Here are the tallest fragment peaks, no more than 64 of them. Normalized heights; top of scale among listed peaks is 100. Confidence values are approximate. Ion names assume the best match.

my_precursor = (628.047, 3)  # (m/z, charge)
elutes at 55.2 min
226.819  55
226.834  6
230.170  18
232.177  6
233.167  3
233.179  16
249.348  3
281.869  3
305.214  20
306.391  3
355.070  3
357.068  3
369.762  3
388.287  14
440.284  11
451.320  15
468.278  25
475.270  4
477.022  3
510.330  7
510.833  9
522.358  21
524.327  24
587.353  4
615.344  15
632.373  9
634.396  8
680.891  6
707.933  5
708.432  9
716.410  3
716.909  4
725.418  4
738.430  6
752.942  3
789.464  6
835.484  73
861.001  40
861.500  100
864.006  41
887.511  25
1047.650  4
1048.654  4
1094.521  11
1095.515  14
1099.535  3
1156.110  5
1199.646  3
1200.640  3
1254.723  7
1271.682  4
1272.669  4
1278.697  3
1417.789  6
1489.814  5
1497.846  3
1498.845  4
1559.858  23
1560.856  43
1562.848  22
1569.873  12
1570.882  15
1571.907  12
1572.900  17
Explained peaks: y1 +K[+304.2071] at 451.320, y2 +A at 522.358, y4 +SE at 738.430, y5 +P at 835.484, y6²⁺ +K[+304.2071] at 634.396, y7²⁺ +F at 707.933, b1 +[+304.2071]-Y at 468.278, b2 +F at 615.344, b3 +K[+304.2071] at 1047.650, b3²⁺ at 524.327, b6²⁺ +PSE at 680.891, b7²⁺ +A at 716.410, a1 at 440.284, a2 at 587.353, tag ion at 305.214, b7²⁺ M+1 at 716.909, b3 M+1 at 1048.654
First choice: [+304.2071]-YFK[+304.2071]PSEAK[+304.2071]
ID confidence: very high
Not ruled out: none close
Theoretical neutral mass: 1881.1182 Da
Bonds covered: 6 of 7
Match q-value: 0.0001
Protein's organism: Bdellovibrio bacteriovorus
Precursor neutral mass: 1881.119 Da
Order not fixed by the main ion series: S5-E6

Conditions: Origin (species): Bdellovibrio bacteriovorus HD100. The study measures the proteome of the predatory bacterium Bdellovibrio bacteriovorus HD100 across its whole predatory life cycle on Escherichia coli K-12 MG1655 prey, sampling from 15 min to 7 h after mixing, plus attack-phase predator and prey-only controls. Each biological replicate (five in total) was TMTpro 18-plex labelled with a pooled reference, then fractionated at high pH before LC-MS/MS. Sample details: strain: HD100 and K-12 MG1655; material: cell pellet; genotype: wild type; medium: Ca/HEPES buffer. Digested with trypsin. Data acquired on Orbitrap Fusion Lumos.